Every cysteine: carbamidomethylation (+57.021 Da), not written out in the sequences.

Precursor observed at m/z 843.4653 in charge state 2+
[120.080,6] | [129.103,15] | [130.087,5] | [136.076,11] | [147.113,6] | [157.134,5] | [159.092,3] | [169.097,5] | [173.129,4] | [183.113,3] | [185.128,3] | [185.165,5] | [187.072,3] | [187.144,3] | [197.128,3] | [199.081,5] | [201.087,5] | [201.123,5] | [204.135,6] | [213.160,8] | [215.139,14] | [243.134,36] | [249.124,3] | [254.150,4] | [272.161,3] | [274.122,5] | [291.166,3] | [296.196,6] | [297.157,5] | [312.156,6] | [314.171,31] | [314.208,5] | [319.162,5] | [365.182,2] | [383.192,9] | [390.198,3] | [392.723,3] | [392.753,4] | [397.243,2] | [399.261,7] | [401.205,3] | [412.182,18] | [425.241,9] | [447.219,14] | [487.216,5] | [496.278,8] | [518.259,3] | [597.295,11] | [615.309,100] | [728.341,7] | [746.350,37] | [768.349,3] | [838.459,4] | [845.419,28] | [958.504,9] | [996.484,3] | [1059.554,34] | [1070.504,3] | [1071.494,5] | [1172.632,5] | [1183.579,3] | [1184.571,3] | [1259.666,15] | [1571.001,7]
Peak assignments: y1-H2O = 129.10; y1-NH3 = 130.09; y1 = 147.11; AL-CO internal = 157.13; PA internal = 169.10; LS-CO internal = 173.13; LS-H2O internal = 183.11; AL internal = 185.13; IV-CO internal = 185.17; AN[Deamidated] internal = 187.07; EA internal = 201.09; LS internal = 201.12; y2 = 204.14; IV internal = 213.16; a2 = 215.14; b2 = 243.13; ALS-H2O internal = 254.15; ALS internal = 272.16; LSI-H2O internal = 296.20; PAGA internal = 297.16; b3 = 314.17; LSI internal = 314.21; y3 = 319.16; y4 = 390.20; EALS internal = 401.21; PAGAN[Deamidated] internal = 412.18; y5 = 447.22; b5-H2O = 496.28; y6 = 518.26; y7 = 615.31; y8 = 746.35; y9 = 845.42; y10 = 958.50; y11 = 1059.55; y12 = 1172.63; y13 = 1259.67
Match: LEALSITIVMPAGAN[Deamidated]GK 99%
Modifications: deamidation on N15
Theoretical neutral mass: 1684.9070 Da
Bond coverage: 15 of 16
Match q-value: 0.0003
Protein match: Large ribosomal subunit protein bL9 (rplI, A0A0B7GV99)
Location: 72-88

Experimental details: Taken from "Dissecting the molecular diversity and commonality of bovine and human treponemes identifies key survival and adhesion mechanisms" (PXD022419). Experimental condition: organism: Treponema phagedenis; material: cell pellet. Protease for the digest: trypsin. The instrument was Q Exactive.